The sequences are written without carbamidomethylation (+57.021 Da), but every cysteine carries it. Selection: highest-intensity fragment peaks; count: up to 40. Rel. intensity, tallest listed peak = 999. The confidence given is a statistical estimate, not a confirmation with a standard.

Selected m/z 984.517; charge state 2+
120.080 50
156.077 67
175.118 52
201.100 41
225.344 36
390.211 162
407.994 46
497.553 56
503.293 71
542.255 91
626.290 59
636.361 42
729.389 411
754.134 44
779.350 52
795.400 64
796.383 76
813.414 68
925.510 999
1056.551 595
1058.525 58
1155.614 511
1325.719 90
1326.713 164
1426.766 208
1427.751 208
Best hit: LANNETGIVMPVPEISQR (99%)
PTMs: none
Formula: C84H142N24O28S
Matched intensity: 79%
Backbone bonds with an ion: 9 of 17
From protein: Selenocysteine lyase (SCLY, Q96I15)
Position in protein: 195-212
Taxon: Homo sapiens
Stretches of unproven order: L1-E5, G7-I8, P11-V12, P13-E14, S16-Q17
Fragment annotation:
| m/z | ion |
|---|---|
| 175.118 | y1 |
| 390.211 | y3 |
| 503.293 | y4 |
| 729.389 | y6 |
| 925.510 | y8 |
| 1056.551 | y9 |
| 1155.614 | y10 |
| 1325.719 | y12 |
| 1426.766 | y13 |
| 542.255 | b5 |
| 813.414 | b8 |
| 795.400 | b8-H2O |
| 796.383 | b8-NH3 |

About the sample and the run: Taxonomy: Homo sapiens. Recorded for this sample: method: Q Exactive, LC-MS/MS. Fragmentation by HCD.